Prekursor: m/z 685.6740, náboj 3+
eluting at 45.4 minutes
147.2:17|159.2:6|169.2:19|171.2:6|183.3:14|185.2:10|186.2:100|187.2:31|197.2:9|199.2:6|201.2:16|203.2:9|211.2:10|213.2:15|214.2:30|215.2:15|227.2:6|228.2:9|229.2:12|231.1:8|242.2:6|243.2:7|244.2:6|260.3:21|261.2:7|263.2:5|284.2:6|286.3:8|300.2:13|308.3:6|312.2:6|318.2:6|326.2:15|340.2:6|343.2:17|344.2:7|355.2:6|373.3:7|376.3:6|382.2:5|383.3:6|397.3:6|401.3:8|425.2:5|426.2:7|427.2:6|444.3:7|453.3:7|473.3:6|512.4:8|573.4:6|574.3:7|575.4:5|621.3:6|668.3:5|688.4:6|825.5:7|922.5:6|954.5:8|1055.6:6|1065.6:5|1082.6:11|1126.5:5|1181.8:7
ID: NVETLADMVQEHDEAILK
Conf.: 99%
Other candidates: none close
Modifications: none; Theoretical neutral mass: 2053.9990 Da; Precursor error: +0.6 ppm; Matched intensity: 41%; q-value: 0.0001; Protein match: Nucleosome assembly protein 1-like 1 isoform X1 (LOC550824, A0A7M7L9A9); Location: 168-185; Organism: Apis mellifera; Measured neutral mass: 2054.000 Da; Residues the ladder does not order: N1-V2, T4-M8, E14-A15
Ion assignments: 147.2 is y1, 186.2 is a2, 197.2 is b2-NH3, 214.2 is b2, 243.2 is y2-NH3, 260.3 is y2, 326.2 is b3-NH3, 343.2 is b3, 373.3 is y3, 573.4 is y5, 688.4 is y6, 825.5 is y7, 954.5 is y8, 1065.6 is y9-NH3, 1082.6 is y9, 1181.8 is y10

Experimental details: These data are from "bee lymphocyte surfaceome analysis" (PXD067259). Taxonomy: Apis mellifera. Recorded for this sample: material: hemocytes; extract: cell-surface tryptic shaving peptides. The enzyme used for digestion was trypsin. Instrument and fragmentation method: Orbitrap Exploris 240, HCD. Low-resolution MS/MS; allow 0.5 m/z on fragment masses.